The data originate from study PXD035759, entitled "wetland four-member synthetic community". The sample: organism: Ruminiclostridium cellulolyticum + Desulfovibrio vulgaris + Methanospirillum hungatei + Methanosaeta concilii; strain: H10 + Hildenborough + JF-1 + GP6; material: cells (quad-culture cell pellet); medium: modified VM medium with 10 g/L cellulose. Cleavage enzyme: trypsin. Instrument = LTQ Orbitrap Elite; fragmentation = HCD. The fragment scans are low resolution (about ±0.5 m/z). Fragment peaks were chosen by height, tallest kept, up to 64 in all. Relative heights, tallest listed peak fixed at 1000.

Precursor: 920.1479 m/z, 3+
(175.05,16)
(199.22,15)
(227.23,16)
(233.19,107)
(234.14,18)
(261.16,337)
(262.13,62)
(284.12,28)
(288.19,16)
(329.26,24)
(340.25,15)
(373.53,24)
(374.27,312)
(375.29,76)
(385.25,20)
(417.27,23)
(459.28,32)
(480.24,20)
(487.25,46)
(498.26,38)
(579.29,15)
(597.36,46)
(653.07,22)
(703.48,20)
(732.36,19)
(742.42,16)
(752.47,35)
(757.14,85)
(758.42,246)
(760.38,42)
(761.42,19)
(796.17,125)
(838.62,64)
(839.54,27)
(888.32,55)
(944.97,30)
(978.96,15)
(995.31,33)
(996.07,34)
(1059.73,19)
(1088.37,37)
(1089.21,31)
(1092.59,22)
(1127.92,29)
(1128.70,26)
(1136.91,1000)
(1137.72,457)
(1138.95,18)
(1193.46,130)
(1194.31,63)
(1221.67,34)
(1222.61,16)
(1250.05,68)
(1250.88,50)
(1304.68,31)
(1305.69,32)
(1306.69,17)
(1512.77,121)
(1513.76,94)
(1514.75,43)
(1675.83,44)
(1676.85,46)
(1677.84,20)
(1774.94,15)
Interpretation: LFILPGETIVYPGHGESTTITDEIR
Chance of being right: 99%
Monoisotopic mass: 2757.4225 Da | Share of listed intensity explained: 66% | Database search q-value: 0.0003 | Source protein: Beta-lactamase domain protein (Ccel_1949, B8I3F4) | Residues whose order the peaks leave open: L1-F2, P5-E7, P12-H14, G15-D22, I24-R25
Marked peaks:
| m/z | ion |
|---|---|
| 233.19 | a2 |
| 261.16 | b2 |
| 288.19 | y2 |
| 374.27 | b3 |
| 375.29 | b3 isotope |
| 417.27 | y3 |
| 487.25 | b4 |
| 752.47 | b7-H2O |
| 757.14 | y14++ |
| 758.42 | y21+++ |
| 760.38 | b14-H2O++ |
| 796.17 | y22+++ |
| 838.62 | y15++ |
| 944.97 | y17++ |
| 995.31 | y18++ |
| 1136.91 | y21++ |
| 1193.46 | y22++ |
| 1221.67 | y11 |
| 1222.61 | y11 isotope |
| 1512.77 | y14 |
| 1513.76 | y14 isotope |
| 1675.83 | y15 |
| 1676.85 | y15 isotope |
| 1774.94 | y16 |